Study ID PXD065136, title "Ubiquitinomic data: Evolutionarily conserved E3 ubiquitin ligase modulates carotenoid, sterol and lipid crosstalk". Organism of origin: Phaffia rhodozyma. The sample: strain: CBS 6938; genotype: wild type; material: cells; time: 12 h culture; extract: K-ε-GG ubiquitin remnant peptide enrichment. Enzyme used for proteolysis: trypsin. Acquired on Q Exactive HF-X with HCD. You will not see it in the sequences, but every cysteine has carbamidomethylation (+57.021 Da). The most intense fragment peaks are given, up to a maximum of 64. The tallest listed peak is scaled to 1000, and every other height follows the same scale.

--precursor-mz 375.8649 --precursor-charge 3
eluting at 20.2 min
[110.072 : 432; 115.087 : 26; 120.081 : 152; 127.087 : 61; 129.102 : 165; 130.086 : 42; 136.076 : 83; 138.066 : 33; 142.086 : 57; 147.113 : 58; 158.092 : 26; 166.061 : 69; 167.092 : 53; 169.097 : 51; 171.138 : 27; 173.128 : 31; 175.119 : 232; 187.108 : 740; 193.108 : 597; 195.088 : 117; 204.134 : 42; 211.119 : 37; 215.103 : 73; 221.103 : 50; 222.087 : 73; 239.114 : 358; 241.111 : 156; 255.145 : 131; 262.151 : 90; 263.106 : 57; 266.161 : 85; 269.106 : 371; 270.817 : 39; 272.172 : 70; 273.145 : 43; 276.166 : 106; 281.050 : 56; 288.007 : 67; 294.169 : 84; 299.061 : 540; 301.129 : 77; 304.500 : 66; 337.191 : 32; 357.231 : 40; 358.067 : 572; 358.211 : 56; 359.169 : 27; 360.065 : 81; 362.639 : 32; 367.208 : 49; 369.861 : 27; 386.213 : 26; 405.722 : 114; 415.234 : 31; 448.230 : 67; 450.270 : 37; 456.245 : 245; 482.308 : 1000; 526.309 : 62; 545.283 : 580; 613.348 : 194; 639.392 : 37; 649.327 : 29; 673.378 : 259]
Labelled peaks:
175.119  y(1)
262.151  y(2)
448.230  y(3)
545.283  y(4)
273.145  y(4)²⁺
673.378  y(5)
337.191  y(5)²⁺
405.722  y(6)²⁺
270.817  y(6)³⁺
456.245  y(7)²⁺
304.500  y(7)³⁺
215.103  b(2)
158.092  y(1)-NH3
187.108  a(2)
369.861  precursor-H2O³⁺
367.208  int. THK
110.072  imm. H
Peptide call: DVTHKPWSR
Estimated probability: 0.99
Modified residues: none
Formula: C50H76N16O14
Calculated monoisotopic mass: 1124.5727 Da
Matched intensity: 33%
Cleavages seen: 7 of 8
Protein: Rna-binding domain-containing protein (A0A0F7SV80)
Protein positions: 40-48
Organism: Phaffia rhodozyma
Order taken from the database: D1-V2